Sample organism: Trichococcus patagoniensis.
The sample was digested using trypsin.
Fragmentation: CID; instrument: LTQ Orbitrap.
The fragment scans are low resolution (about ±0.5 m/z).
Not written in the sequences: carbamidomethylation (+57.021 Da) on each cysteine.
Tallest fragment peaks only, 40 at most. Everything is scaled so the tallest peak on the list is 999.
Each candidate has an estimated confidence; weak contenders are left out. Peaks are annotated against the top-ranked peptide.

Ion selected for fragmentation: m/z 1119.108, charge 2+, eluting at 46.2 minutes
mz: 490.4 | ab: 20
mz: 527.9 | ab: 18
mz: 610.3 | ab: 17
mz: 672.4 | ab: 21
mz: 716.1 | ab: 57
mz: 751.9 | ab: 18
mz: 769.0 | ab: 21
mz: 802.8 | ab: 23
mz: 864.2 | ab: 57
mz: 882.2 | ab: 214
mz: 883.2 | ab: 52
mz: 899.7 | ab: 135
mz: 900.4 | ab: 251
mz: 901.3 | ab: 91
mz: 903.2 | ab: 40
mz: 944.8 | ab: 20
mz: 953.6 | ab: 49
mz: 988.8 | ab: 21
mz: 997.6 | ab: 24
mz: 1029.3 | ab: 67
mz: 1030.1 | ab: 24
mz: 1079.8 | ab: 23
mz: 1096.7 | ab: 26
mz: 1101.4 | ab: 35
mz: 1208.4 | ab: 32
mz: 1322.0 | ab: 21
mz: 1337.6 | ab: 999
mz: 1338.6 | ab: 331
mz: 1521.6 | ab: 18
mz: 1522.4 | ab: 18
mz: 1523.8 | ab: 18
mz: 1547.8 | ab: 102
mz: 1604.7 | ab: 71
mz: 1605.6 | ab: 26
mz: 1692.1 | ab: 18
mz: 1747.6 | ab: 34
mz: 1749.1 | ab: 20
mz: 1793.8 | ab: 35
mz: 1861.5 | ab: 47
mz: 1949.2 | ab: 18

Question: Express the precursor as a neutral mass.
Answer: Neutral mass: 2236.201 Da; formula: (m/z − 1.00728) × 2.

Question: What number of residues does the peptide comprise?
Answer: 21 residues in total.

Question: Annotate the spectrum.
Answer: y6 at 716.1 | y9 at 1029.3 | y12 at 1337.6 | y14 at 1547.8 | y15 at 1604.7 | y15^2 at 802.8 | y18^2 at 953.6 | y19^2 at 988.8 | b9 at 900.4 | b10 at 997.6 | b12 at 1208.4 | b15 at 1521.6 | b17 at 1747.6 | b7-H2O at 672.4 | b9-H2O at 882.2 | b9-H2O M+1 at 883.2 | b9 M+1 at 901.3 | y9 M+1 at 1030.1 | y12 M+1 at 1338.6 | y15 M+1 at 1605.6

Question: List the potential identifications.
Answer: LFALTSGPIPPNPSELLNSNR (prob. 0.99)

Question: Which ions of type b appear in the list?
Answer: b9, b10, b12, b15 and b17.

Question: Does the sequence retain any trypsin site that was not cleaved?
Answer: None were missed.

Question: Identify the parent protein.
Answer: Tyrosine-protein kinase CpsD (C8U37_102132, A0A2T5IQE0), residues 131 to 151.